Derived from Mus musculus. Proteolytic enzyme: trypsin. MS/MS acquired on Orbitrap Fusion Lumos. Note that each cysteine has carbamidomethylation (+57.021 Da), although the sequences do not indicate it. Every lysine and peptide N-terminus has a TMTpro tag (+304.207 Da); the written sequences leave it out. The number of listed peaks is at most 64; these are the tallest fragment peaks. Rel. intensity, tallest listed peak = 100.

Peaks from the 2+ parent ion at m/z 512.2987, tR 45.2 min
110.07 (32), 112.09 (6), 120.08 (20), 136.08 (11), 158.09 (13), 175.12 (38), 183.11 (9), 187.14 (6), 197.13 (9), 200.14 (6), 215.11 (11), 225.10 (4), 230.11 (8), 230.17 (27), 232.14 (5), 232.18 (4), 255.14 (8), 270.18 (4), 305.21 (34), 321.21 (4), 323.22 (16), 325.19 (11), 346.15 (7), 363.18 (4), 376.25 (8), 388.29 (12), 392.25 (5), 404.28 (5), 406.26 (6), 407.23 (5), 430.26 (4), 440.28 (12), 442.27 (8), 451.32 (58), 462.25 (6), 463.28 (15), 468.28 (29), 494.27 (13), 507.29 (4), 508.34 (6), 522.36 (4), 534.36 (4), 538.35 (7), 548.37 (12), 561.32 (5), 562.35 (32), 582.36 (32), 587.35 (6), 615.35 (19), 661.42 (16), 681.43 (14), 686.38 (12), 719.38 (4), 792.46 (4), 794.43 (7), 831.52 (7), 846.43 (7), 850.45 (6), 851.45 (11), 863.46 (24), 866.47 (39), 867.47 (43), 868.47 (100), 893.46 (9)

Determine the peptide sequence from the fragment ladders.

The precursor m/z of 512.2987 at charge 2+ translates to a neutral mass of 1022.583 Da.

y series, read from the C-terminus, beginning at water plus a proton (19.018):
y1 175.12: +156.10 = R
y2 232.14: +57.02 = G
y3 363.18: +131.04 = M
y4 462.25: +99.07 = V
y5 561.32: +99.07 = V
From the final y ion to the full peptide (MH+): 462.27 = a gap that could be A + S, or G + T, after taking off the terminal +304.21

b fragments, read from the N-terminus, starting with one proton (1.007):
b1 392.25: +391.24 = S with the terminal +304.21
b2 463.28: +71.03 = A
b3 562.35: +99.07 = V
b4 661.42: +99.07 = V
b5 792.46: +131.04 = M
Mass difference, last b ion to MH+ minus H2O: 213.12 = a gap that could be G + R, or N + V

Peptide match SAVVMGR; calc. mass 1022.587 Da.

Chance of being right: 0.99
Fragment annotation: 112.09 -> imm(R-NH3), 158.09 -> y1-NH3+, 175.12 -> y1+, 215.11 -> y2-NH3+, 232.14 -> y2+, 305.21 -> intact tag, 346.15 -> y3-NH3+, 363.18 -> y3+, 392.25 -> b1+, 462.25 -> y4+, 463.28 -> b2+, 534.36 -> a3+, 561.32 -> y5+, 562.35 -> b3+, 661.42 -> b4+, 792.46 -> b5+